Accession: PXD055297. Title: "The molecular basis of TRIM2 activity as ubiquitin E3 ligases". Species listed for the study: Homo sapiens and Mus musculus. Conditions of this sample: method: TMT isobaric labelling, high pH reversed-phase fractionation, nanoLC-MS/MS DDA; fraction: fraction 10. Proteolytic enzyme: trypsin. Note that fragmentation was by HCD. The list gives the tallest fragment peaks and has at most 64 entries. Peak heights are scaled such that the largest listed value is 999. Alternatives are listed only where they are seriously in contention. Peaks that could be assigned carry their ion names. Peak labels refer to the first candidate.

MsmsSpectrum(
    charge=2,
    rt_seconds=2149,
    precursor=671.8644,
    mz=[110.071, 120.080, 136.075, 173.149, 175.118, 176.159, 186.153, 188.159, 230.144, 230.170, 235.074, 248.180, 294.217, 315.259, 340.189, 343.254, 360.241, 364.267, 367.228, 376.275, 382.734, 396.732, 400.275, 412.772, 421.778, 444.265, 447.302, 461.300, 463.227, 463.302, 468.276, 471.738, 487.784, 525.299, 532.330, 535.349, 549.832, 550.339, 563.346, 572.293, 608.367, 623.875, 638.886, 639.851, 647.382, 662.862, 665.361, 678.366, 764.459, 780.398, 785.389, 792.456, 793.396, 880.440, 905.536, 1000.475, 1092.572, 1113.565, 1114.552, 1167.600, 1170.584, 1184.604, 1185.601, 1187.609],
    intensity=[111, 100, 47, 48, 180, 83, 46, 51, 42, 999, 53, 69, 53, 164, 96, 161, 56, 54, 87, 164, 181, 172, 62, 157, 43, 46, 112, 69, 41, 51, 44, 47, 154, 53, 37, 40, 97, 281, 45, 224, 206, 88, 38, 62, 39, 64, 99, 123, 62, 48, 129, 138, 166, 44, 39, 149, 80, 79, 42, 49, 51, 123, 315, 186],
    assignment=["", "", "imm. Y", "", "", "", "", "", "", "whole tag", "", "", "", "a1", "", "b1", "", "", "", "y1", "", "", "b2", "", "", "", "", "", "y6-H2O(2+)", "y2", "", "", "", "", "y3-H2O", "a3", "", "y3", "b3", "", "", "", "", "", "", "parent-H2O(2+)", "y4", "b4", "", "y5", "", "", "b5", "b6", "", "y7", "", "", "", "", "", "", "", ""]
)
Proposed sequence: (tmt)-IGYDDSSK(tmt)
Conf.: confident
Modified residues: a TMT 6/10/11-plex tag on the N-terminus and a TMT 6/10/11-plex tag on K8
Molecular formula: C53[13C]8H97N11[15N]2O20
Mass error: -2.9 ppm
Share of listed intensity explained: 40%
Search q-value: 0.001
Peptide ends: one end was not made by the enzyme
Order not shown by the fragments: none